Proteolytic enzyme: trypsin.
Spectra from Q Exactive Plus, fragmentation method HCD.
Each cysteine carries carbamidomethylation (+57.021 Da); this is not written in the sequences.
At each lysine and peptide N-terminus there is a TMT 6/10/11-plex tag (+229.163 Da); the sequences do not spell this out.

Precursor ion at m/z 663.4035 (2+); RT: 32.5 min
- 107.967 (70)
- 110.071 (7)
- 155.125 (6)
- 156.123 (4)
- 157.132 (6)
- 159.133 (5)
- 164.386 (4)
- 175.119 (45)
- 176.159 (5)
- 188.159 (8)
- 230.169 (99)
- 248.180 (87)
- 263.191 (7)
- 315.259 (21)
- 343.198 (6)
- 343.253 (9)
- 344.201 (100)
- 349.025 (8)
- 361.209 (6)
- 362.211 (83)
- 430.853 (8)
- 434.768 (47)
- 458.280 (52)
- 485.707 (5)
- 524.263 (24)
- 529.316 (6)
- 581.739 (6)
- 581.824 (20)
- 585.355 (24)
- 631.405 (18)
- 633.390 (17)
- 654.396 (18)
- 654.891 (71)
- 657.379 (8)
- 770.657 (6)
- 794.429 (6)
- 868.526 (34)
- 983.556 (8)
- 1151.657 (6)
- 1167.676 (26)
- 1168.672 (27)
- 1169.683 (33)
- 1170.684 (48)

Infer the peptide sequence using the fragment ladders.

A neutral mass of 1324.792 Da follows from the precursor at m/z 663.4035 with charge 2+.

y series, read from the C-terminus, beginning at water plus a proton (19.018):
y1 175.119: +156.101 = R
y? 868.526: +693.407 = a stretch of undetermined residues
y? 983.556: +115.030 = D
How far from the last y ion to MH+? 342.24 = L/I with the terminal +229.16

b-ion series, N-terminus onward, starting at 1.007 (a proton):
b1 343.253: +342.246 = L/I with the terminal +229.16
b2 458.280: +115.027 = D
b3 529.316: +71.036 = A
b4 657.379: +128.063 = Q
b5 794.429: +137.050 = H
MH+ less water exceeds the last b ion by 513.36, corresponding to maybe K(+229.16) + R; order not shown

From b 794.429, y 175.119 and the neutral mass: 357.26 = K(+229.16)

Peptide match IDAQHKR; calc. mass 1324.798 Da. Caveat: nothing in these steps tells L from I.

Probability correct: 0.98
Peak identities: 110.071 -> Imm-H | 175.119 -> y1 | 230.169 -> tag ion | 315.259 -> a1 | 343.253 -> b1 | 434.768 -> y5^2 | 458.280 -> b2 | 529.316 -> b3 | 654.396 -> precursor-H2O^2 | 654.891 -> precursor-NH3^2 | 657.379 -> b4 | 794.429 -> b5 | 868.526 -> y5 | 983.556 -> y6